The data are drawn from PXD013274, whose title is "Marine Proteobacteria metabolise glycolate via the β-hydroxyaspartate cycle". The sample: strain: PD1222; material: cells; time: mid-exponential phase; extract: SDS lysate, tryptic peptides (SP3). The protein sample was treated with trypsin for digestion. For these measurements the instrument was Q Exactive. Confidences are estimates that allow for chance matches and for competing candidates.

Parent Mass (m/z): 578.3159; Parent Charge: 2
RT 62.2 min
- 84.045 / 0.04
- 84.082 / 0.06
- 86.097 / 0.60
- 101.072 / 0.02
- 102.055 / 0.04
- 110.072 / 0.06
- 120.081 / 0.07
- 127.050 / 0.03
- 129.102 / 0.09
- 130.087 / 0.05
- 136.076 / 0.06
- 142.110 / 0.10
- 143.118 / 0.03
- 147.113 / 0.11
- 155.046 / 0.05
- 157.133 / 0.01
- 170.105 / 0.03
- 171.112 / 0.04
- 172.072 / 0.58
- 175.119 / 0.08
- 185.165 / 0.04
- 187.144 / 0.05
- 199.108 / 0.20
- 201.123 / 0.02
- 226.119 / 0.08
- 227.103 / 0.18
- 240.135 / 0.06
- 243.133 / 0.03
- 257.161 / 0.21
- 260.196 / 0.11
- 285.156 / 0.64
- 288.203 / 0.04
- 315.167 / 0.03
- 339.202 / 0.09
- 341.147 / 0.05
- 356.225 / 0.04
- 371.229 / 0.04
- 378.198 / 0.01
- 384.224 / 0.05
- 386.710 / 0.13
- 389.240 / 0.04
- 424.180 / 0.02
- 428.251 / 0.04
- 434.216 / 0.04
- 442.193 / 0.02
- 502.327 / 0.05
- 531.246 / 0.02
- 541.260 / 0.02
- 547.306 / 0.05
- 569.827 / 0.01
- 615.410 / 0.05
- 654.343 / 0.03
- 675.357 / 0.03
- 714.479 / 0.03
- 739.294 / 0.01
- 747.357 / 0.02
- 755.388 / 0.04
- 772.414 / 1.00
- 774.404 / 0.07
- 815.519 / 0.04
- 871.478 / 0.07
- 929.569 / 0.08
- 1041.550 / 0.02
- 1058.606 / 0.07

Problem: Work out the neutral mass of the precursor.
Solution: First m/z − 1.00728, then × 2: 1154.617 Da.

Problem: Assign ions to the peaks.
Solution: {"84.045": "immonium Q-17", "86.097": "immonium L/I", "101.072": "immonium Q", "155.046": "b2-17", "172.072": "b2", "175.119": "y1", "226.119": "int(PQ)", "257.161": "a3", "285.156": "b3", "339.202": "int(PQL)", "378.198": "y6-17^2+", "384.224": "b4", "386.710": "y6^2+", "434.216": "y3", "547.306": "y4", "675.357": "y5", "755.388": "y6-17", "772.414": "y6", "871.478": "y7"}

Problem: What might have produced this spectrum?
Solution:
1. GNLVPQLMQR | 90%

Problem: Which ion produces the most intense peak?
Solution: That's y6 at m/z 772.414, in other words the last 6 residues (PQLMQR), charge 1+.

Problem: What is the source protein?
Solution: Sulfotransferase family protein (Pden_1858, A1B361), residues 105 to 114.

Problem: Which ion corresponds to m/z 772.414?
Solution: m/z 772.414 = y6; the last 6 residues (PQLMQR), charge 1+.

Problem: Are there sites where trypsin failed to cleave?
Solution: Missed sites: 0.